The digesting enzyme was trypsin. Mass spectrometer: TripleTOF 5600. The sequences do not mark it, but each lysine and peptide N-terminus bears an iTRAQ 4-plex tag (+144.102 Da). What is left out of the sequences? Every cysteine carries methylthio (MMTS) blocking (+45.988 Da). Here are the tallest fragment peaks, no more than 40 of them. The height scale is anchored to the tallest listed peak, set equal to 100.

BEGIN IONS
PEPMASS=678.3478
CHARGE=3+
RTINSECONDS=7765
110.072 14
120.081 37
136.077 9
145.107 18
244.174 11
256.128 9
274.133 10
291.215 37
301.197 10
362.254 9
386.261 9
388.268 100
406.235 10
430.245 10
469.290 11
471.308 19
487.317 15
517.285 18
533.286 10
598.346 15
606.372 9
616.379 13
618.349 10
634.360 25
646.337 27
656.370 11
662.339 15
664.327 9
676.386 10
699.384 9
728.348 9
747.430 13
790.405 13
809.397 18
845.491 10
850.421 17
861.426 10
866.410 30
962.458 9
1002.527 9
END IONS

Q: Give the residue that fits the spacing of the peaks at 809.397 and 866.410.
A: The observed gap, 57.013, agrees with the residue mass of glycine (G), 57.021.

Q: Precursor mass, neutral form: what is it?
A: Using (m/z − 1.00728) × 3, the mass is 2032.022 Da.

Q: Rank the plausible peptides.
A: LM[Oxidation]QEFGFSSVMEVPK, 0.98

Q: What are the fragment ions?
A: 120.081 Imm-F; 244.174 y3++; 291.215 y1; 388.268 y2; 469.290 b3-CH4SO; 533.286 b3; 616.379 y4; 662.339 b4; 747.430 y5; 809.397 b5; 866.410 b6; 1002.527 y8-H2O

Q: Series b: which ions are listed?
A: b3, b4, b5 and b6.

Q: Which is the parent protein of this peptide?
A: Large ribosomal subunit protein uL5 (rplE, A0A2W1K7E4), residues 17 to 31.

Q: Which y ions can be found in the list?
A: y1, y2, y3, y4 and y5.